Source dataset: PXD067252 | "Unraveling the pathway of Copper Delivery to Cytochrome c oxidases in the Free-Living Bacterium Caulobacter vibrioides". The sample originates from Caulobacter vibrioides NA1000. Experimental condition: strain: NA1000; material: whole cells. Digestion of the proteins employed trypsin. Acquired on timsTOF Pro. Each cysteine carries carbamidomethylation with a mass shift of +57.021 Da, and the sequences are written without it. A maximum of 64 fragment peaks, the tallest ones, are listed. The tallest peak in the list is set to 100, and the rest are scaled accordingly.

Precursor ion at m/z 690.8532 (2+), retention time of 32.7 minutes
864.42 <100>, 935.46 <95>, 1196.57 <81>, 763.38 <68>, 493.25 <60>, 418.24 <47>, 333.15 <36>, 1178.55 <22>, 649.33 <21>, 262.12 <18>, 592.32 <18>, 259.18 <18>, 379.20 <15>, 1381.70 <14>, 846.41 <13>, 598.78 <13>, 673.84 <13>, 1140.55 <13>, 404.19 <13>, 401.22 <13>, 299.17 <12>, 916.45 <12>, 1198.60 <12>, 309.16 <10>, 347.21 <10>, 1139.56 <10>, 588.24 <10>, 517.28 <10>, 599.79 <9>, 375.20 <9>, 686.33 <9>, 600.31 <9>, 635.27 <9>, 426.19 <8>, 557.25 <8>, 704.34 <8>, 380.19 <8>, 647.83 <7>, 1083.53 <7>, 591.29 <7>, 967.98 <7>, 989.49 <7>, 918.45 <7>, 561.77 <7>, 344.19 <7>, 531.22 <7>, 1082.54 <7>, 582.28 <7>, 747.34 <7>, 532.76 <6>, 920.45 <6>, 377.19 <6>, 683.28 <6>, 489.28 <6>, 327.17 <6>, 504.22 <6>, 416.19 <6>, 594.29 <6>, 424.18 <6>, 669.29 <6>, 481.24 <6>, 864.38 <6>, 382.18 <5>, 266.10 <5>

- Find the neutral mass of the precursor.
  Computed: 1379.692 Da. Method: (m/z − 1.00728) × 2.

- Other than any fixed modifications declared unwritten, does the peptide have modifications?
  No reportable modification.

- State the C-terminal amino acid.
  Residue: lysine (K).

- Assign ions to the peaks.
  y3+ 379.20 | y4+ 493.25 | y5+ 592.32 | y6+ 649.33 | y7+ 763.38 | y8+ 864.42 | y9+ 935.46 | y10+ 1082.54 | y11+ 1139.56 | y12+ 1196.57 | y12++ 598.78 | b4+ 299.17 | b6+ 517.28 | y8-H2O+ 846.41 | y9-NH3+ 918.45 | y10-H2O++ 532.76 | y11-NH3++ 561.77 | y12-H2O+ 1178.55 | b7-H2O+ 600.31 | int(GGF) 262.12 | y11+ 13C 1140.55

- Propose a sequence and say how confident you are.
  - ALGGFATNGVNMTK (confident)

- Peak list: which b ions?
  b4 and b6.

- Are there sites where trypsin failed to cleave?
  No site was missed.

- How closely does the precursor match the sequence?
  With a calculated m/z of 690.8506, the error comes to +3.7 ppm.